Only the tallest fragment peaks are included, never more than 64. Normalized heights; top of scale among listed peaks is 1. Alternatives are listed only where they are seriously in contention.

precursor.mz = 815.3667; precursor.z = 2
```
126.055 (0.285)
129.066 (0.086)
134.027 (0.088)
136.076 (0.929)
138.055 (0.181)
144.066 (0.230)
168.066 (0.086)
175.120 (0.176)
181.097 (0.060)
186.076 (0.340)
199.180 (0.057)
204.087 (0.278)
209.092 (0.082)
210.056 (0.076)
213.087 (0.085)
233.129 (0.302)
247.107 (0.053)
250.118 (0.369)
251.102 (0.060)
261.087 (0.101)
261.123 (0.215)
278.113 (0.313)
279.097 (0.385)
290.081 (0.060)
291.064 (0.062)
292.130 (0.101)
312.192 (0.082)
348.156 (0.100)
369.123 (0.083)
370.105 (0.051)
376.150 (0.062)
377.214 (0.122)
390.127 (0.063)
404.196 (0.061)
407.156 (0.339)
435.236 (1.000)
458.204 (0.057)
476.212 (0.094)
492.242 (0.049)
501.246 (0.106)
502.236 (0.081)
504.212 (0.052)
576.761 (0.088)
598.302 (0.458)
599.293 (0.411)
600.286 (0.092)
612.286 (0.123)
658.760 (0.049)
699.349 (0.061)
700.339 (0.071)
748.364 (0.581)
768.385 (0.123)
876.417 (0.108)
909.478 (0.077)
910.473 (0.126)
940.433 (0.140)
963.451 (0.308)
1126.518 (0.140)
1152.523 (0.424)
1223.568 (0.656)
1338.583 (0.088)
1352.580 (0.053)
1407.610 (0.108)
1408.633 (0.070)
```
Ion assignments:
| m/z | ion |
|---|---|
| 175.120 | y1 |
| 435.236 | y3 |
| 748.364 | y6 |
| 876.417 | y7 |
| 963.451 | y8 |
| 1126.518 | y9 |
| 1223.568 | y10 |
| 612.286 | y10++ |
| 1338.583 | y11 |
| 129.066 | b2 |
| 292.130 | b3 |
| 407.156 | b4 |
| 504.212 | b5 |
| 476.212 | a5 |
| 348.156 | internal PYS |
| 376.150 | internal YDP |
| 136.076 | immonium Y |
Rank 1: GAYDPYSQPTDPYR
Confidence: 0.99
Other contenders: none found
Mods: none
Chemical formula: C73H100N18O25
Monoisotopic mass: 1628.7107 Da
Precursor mass error: +5.0 ppm
Explained intensity: 42%
Cleavages seen: 9 of 13
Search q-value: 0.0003
Source protein: RRM domain-containing protein (hrpf-1, Q9BIB7)
Location: 232-245
Taxon: Caenorhabditis elegans
Neutral mass: 1628.719 Da
Order not fixed by the main ion series: G1-A2, P9-D11, P12-Y13

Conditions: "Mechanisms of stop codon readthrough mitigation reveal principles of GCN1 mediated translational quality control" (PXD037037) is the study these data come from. The study covers Caenorhabditis elegans and Homo sapiens. Cleaved with trypsin. Recorded with HCD fragmentation (instrument: Q Exactive HF).